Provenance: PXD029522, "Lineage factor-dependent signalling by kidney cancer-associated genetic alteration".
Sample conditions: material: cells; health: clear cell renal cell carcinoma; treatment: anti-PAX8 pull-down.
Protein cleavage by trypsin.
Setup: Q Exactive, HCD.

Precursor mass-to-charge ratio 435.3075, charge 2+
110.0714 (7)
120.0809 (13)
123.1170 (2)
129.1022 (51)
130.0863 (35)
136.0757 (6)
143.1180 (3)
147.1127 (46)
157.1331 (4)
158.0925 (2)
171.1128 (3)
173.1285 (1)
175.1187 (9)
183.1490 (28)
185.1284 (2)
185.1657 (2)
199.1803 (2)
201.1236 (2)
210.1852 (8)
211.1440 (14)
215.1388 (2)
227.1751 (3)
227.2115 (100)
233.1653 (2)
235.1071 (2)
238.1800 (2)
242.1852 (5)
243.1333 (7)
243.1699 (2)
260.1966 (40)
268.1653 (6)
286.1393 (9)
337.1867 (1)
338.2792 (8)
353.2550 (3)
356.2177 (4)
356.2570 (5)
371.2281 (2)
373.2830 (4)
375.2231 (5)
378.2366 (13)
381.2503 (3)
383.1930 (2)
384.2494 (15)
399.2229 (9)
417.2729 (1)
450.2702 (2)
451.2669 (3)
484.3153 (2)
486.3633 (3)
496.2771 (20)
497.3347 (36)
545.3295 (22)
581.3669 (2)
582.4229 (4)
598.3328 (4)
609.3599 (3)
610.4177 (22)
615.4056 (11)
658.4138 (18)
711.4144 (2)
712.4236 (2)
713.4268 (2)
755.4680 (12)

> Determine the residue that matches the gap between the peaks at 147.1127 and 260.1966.
The separation is 113.0839, consistent with leucine or isoleucine (L/I) at residue mass 113.0841.

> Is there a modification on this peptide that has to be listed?
No, none to report.

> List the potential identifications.
RARLLLK
Assignment confidence: 90%
Not ruled out: none

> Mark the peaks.
m/z 129.1022: y1-H2O
m/z 130.0863: y1-NH3
m/z 147.1127: y1
m/z 242.1852: y2-H2O
m/z 243.1699: y2-NH3
m/z 260.1966: y2
m/z 356.2570: a3
m/z 373.2830: y3
m/z 384.2494: b3
m/z 486.3633: y4
m/z 497.3347: b4
m/z 582.4229: a5
m/z 610.4177: b5